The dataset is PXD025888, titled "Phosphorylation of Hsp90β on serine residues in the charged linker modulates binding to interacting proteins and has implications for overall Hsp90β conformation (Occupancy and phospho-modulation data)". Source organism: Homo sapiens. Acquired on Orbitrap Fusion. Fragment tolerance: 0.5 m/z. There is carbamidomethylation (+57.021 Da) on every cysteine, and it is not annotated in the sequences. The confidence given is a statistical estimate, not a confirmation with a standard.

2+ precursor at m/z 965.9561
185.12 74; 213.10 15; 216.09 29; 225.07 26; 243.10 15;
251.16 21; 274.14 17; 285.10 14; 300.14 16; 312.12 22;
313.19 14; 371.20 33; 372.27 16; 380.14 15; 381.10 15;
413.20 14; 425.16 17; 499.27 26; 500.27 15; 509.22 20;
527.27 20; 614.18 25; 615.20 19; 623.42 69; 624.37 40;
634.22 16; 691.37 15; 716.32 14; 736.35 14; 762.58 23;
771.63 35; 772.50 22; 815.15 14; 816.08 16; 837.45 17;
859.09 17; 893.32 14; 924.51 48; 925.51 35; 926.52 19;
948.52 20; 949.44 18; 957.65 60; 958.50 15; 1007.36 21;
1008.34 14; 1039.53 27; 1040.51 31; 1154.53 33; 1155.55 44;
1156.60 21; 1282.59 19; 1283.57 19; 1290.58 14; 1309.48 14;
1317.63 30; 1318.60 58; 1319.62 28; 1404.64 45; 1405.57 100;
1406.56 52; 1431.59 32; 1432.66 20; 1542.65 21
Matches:
* SQSSHSYDDSTLPLIDR[Label:13C(6)15N(4)] - 99%
Mods: a heavy SILAC label on R17
Formula: C74[13C]6H125N19[15N]4O32
Precursor error: +1.7 ppm
Intensity explained: 48%
Taxon: Homo sapiens
Observed mass: 1929.898 Da
Assigned peaks: 185.12 = y1 | 216.09 = b2 | 285.10 = b3-H2O | 300.14 = y2 | 413.20 = y3 | 499.27 = a5 | 509.22 = b5-H2O | 527.27 = b5 | 614.18 = b6 | 623.42 = y5 | 736.35 = y6 | 771.63 = y13++ | 815.15 = y14++ | 837.45 = y7 | 924.51 = y8 | 925.51 = y8 isotope | 1007.36 = b9 | 1008.34 = b9 isotope | 1039.53 = y9 | 1154.53 = y10 | 1290.58 = b12-H2O | 1317.63 = y11 | 1404.64 = y12 | 1405.57 = b13 | 1406.56 = b13 isotope